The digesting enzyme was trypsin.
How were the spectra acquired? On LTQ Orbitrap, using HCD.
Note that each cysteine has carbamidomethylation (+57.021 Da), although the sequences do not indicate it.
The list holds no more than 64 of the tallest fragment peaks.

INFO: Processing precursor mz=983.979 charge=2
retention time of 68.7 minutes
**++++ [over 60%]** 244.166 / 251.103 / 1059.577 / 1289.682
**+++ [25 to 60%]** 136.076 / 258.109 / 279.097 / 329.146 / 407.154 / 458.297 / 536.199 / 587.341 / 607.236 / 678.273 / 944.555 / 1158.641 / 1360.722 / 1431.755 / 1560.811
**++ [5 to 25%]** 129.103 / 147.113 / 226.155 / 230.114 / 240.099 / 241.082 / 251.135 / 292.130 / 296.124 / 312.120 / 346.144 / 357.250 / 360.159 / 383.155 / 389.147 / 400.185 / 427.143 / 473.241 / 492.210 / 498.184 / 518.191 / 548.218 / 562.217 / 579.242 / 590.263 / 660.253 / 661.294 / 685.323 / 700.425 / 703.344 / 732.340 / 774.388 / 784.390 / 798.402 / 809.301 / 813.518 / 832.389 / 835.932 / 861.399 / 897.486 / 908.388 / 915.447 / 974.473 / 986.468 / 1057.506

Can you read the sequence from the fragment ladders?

A neutral mass of 1965.943 Da follows from the precursor at m/z 983.979 with charge 2+.

y series from the C-terminal end, starting value H2O + H+ (19.018):
y1 147.113: +128.095 = K
y2 244.166: +97.053 = P
y3 357.250: +113.084 = L/I
y4 458.297: +101.047 = T
y5 587.341: +129.044 = E
y6 700.425: +113.084 = L/I
y8 944.555: +244.130 = a gap that could be F + P, or L/I + M
y9 1059.577: +115.022 = D
y10 1158.641: +99.064 = V
y11 1289.682: +131.041 = M
y12 1360.722: +71.040 = A
y13 1431.755: +71.033 = A
Spacing between the final y ion and MH+: 535.20 = an open gap

The b series is read from the N-terminus and starts from a proton (1.007):
b(n) 536.199: +535.192 = an open gap
b(n) 607.236: +71.037 = A
b(n) 678.273: +71.037 = A
b(n) 908.388: +230.115 = a gap that could be M + V

These steps get as far as [535.192]AAMVD[244.130]LETLPK, leaving the gaps open. Each L may be isoleucine.

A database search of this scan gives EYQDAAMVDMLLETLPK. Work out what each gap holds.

535.192 Da is EYQD, whose residues add up to 535.191.
244.130 Da is ML, whose residues add up to 244.125.
Whole peptide: calculated 1965.943 Da, measured 1965.943.

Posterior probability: 85%
Alternative assignments: EQYDAAMVDMLLETLPK, probability 10%
Peak labels, assuming the first: y1-H2O 129.103, imm. Y 136.076, y1 147.113, y2-H2O 226.155, y2 244.166, int DAA 258.109, int YQ 292.130, int MVD 346.144, y3 357.250, int DML 360.159, int DAAM 389.147, int YQD 407.154, y4 458.297, int DMLL 473.241, b4-H2O 518.191, b4 536.199, a5 579.242, y5 587.341, b5 607.236, b6 678.273, y6 700.425, b8 908.388, y8 944.555, y9 1059.577, y10 1158.641, y11 1289.682, y12 1360.722, y13 1431.755